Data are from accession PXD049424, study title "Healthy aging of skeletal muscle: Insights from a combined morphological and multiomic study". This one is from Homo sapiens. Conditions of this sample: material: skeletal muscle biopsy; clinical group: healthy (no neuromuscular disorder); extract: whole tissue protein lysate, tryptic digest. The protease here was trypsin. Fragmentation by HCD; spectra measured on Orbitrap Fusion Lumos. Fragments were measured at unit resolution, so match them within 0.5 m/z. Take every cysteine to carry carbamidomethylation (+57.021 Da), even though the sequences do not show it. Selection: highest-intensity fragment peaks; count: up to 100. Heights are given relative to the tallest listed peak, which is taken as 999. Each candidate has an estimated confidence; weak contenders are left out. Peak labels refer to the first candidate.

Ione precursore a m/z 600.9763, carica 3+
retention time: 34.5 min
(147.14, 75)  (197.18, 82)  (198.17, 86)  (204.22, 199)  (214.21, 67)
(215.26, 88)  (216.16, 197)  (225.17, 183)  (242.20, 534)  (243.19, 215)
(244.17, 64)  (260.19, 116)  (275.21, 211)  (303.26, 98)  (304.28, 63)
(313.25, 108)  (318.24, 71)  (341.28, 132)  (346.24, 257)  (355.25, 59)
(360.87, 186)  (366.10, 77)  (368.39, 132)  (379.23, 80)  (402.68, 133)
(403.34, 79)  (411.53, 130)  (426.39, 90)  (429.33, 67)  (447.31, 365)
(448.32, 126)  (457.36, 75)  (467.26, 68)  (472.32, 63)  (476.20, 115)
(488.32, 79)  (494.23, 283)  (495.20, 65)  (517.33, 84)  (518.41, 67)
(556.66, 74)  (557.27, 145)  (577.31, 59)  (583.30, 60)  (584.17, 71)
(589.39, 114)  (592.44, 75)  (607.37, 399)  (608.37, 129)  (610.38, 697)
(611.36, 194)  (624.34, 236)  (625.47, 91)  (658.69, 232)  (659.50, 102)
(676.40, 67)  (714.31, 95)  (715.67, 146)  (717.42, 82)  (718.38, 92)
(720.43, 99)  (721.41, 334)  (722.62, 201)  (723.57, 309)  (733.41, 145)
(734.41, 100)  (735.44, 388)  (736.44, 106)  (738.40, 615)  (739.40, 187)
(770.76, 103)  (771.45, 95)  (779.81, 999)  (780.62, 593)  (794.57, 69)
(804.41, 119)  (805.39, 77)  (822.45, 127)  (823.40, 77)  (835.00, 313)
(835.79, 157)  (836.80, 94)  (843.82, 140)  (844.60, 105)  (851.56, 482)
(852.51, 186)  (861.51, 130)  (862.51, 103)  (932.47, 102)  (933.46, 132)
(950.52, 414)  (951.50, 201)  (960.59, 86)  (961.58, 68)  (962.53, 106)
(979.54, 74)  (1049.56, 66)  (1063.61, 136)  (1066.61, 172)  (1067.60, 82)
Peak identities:
y1	147.14
b2-18	198.17
y2	204.22
b2	216.16
y3	275.21
y4	346.24
b6(2+)	368.39
b3	379.23
y8(2+)	426.39
y5-18	429.33
y5	447.31
y5 iso1	448.32
b4-18 or b8(2+)	476.20
b4	494.23
b4 iso1	495.20
y6-18	592.44
b5	607.37
b5 iso1	608.37
y6	610.38
y6 iso1	611.36
b6-18	717.42
b6-17	718.38
y7-18	720.43
y7-17	721.41
b6	735.44
b6 iso1	736.44
y7	738.40
y7 iso1	739.40
b7-18	804.41
b7	822.45
b7 iso1	823.40
y8	851.56
y8 iso1	852.51
b8-18	932.47
b8	950.52
b8 iso1	951.50
y9	979.54
y10-17	1049.56
b9	1063.61
y10	1066.61
y10 iso1	1067.60
Candidate: KSYDLQSQLQYTAAGK
Match confidence: 0.99
PTMs: none | Formula: C79H125N21O27 | Error: +0.9 ppm | Explained intensity: 48% | Bond coverage: 14 of 15 | Order not shown by the fragments: K1-S2